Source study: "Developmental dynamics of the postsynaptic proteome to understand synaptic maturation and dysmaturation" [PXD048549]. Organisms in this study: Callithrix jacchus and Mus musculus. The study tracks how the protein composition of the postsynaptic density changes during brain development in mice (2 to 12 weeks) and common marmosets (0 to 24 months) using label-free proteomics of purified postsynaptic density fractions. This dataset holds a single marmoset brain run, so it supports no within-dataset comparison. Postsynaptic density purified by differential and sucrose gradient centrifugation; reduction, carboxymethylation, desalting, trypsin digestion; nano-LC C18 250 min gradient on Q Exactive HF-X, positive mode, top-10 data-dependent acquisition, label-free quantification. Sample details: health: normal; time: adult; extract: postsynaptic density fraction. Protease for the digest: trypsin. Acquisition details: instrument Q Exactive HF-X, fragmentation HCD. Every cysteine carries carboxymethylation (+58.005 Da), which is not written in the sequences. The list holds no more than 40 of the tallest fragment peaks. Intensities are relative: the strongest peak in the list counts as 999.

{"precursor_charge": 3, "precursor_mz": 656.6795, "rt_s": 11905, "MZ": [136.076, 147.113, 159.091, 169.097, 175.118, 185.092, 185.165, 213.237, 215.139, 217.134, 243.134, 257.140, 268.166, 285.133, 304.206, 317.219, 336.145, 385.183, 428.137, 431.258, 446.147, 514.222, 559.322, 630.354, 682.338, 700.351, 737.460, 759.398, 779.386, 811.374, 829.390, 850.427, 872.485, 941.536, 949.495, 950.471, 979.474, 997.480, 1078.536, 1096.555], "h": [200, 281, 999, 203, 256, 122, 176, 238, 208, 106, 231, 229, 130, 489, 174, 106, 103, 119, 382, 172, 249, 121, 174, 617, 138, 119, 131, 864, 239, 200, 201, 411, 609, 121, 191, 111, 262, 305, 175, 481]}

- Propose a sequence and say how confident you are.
  EDLDKVEPAVIEAQNAVK 98%

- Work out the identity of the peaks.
  147.113,y1
317.219,y3
431.258,y4
559.322,y5
630.354,y6
759.398,y7
872.485,y8
700.351,b6
829.390,b7
997.480,b9
1096.555,b10
682.338,b6-H2O
811.374,b7-H2O
979.474,b9-H2O
1078.536,b10-H2O
169.097,int(PA)
215.139,int(IE-CO)
243.134,int(IE)
268.166,int(PAV)
385.183,int(AQNA)

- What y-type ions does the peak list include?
  y1, y3, y4, y5, y6, y7 and y8.

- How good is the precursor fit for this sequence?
  Calculated m/z 656.6810 implies an error of -2.3 ppm.